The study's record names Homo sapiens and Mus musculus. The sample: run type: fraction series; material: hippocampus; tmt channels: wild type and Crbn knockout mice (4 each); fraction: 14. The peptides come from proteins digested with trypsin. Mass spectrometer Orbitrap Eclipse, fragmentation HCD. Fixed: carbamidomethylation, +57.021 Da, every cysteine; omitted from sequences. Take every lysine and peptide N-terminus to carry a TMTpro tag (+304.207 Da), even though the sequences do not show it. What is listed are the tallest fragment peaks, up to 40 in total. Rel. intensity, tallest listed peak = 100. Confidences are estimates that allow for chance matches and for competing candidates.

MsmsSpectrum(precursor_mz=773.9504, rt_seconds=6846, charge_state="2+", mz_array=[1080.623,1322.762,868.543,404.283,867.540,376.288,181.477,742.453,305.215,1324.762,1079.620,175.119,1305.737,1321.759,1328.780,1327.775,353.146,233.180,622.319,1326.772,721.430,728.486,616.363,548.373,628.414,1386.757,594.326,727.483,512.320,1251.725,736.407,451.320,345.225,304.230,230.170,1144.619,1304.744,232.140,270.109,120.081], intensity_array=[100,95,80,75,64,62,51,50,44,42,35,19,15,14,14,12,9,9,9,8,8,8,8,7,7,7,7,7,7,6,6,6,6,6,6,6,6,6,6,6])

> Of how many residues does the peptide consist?
Its length is 12 residues.

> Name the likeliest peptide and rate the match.
1. VPDGM[+15.9949]VGLIIGR [99%]

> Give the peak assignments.
175.119 y1; 232.140 y2; 345.225 y3; 628.414 y6; 727.483 y7; 404.283 b1; 616.363 b3; 867.540 y9-64; 1079.620 y11-64; 376.288 a1; 270.109 int(PDG); 305.215 whole tag

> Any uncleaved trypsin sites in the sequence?
It has none.

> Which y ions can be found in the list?
y1, y2, y3, y6 and y7.

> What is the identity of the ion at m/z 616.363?
m/z 616.363 is identified as b3, representing the first 3 residues (VPD), charge 1+.

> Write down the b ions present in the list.
b1 and b3.